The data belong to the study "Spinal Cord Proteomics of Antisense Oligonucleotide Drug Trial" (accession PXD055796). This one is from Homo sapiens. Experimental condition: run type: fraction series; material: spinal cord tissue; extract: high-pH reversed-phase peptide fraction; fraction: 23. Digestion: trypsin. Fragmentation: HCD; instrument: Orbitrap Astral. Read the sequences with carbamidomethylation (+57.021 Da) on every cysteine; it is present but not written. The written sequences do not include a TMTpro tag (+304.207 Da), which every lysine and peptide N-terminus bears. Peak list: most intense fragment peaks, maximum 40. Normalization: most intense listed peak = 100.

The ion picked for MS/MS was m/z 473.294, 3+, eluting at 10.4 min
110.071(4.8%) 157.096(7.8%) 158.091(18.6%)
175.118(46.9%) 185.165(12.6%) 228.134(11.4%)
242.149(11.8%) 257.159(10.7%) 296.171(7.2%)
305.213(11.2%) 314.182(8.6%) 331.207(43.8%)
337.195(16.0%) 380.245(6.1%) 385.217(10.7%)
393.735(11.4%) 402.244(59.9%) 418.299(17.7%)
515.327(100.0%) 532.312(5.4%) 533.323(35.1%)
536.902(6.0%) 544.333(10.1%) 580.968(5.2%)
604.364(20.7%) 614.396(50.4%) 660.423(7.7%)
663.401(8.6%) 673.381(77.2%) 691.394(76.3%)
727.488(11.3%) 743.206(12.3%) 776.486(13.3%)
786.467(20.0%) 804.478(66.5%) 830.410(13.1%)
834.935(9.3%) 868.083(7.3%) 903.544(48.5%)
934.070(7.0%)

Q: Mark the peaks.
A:
175.118 → y1 +R
331.207 → y3 +GV
402.244 → y4 +A
515.327 → y5 +I
614.396 → y6 +V
727.488 → y7 +L
418.299 → b1 +L
533.323 → b2 +D
604.364 → b3 +A
691.394 → b4 +S
804.478 → b5 +L
903.544 → b6 +V
158.091 → y1-NH3
257.159 → y2-NH3
314.182 → y3-NH3
385.217 → y4-NH3
673.381 → b4-H2O
786.467 → b5-H2O
663.401 → a4
776.486 → a5
157.096 → int(GV)
228.134 → int(AGV)
242.149 → int(IAG)
305.213 → intact tag

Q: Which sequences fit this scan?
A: LDASLVIAGVR
Conf.: almost certain

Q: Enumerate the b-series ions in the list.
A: b1, b2, b3, b4, b5 and b6.